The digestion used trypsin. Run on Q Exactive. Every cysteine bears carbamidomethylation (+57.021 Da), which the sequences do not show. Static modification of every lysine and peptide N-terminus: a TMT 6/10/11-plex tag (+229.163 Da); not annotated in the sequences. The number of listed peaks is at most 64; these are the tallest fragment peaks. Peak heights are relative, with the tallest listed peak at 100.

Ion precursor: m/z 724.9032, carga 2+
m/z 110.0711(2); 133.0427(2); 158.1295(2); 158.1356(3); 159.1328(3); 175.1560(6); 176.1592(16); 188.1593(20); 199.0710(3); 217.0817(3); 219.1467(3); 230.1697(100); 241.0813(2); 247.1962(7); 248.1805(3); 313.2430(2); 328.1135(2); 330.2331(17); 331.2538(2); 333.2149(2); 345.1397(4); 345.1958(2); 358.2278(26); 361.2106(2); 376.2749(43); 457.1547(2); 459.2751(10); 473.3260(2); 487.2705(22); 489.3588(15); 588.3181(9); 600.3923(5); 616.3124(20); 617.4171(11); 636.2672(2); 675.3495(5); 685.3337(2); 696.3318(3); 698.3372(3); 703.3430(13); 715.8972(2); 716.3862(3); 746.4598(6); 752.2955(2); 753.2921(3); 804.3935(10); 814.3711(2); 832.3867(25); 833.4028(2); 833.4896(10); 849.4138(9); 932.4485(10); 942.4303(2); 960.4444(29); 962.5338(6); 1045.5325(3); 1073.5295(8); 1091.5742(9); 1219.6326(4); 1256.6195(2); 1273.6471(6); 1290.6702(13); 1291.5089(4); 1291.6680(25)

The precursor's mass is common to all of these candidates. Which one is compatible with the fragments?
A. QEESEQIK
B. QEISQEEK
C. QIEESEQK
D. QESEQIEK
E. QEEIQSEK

A. In terms of matched b and y ions, the counts are 14 for A, 6 for B, 4 for C, 8 for D and 8 for E.

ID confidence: very strong, 99%
Labelled peaks:
- internal ES-18, 199.0710
- internal ES, 217.0817
- cleaved tag, 230.1697
- a1, 330.2331
- internal SEQ, 345.1397
- b1, 358.2278
- y1, 376.2749
- a2, 459.2751
- b2, 487.2705
- y2, 489.3588
- a3, 588.3181
- y3-17, 600.3923
- b3, 616.3124
- y3, 617.4171
- a4, 675.3495
- b4-18, 685.3337
- b4, 703.3430
- p-18(2+), 715.8972
- p-17(2+), 716.3862
- y4, 746.4598
- a5, 804.3935
- b5-18, 814.3711
- b5, 832.3867
- y5, 833.4896
- a6, 932.4485
- b6-18, 942.4303
- b6, 960.4444
- y6, 962.5338
- a7, 1045.5325
- b7, 1073.5295
- y7, 1091.5742